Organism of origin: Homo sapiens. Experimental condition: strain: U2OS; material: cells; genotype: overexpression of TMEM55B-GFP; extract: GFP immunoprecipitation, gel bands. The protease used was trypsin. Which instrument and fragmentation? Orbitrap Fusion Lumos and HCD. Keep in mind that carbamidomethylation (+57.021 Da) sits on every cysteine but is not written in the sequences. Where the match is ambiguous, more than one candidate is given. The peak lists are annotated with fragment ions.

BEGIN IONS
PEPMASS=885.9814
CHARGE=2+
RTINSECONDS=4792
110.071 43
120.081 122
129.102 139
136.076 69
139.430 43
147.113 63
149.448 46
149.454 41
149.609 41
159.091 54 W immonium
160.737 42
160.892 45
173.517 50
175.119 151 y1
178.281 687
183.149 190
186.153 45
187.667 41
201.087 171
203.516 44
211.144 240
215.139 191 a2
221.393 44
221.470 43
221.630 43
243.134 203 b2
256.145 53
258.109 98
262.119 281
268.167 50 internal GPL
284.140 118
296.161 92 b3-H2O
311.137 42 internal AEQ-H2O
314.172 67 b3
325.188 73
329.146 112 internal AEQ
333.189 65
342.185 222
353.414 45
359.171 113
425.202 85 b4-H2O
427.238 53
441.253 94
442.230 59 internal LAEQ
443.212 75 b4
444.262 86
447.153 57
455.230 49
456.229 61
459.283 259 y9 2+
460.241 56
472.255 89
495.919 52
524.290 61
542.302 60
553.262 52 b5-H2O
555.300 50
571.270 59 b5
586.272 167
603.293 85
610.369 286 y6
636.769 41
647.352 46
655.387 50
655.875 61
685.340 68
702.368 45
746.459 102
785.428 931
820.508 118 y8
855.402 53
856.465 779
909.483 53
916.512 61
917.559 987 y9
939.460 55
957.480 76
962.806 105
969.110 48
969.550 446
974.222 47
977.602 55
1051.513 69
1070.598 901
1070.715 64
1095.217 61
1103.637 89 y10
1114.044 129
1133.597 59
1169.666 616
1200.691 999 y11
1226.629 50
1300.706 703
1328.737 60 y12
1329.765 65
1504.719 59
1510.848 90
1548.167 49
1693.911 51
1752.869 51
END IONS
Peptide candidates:
- ELAEQPWPPLPAGPLR, 99%
PTMs: none
Calculated mass: 1769.9465 Da
Error: +1.0 ppm
Intensity explained: 28%
Cleavages seen: 9 of 15
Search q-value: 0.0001
Organism: Homo sapiens
Order taken from the database: E1-L2, P9-L10, P11-L15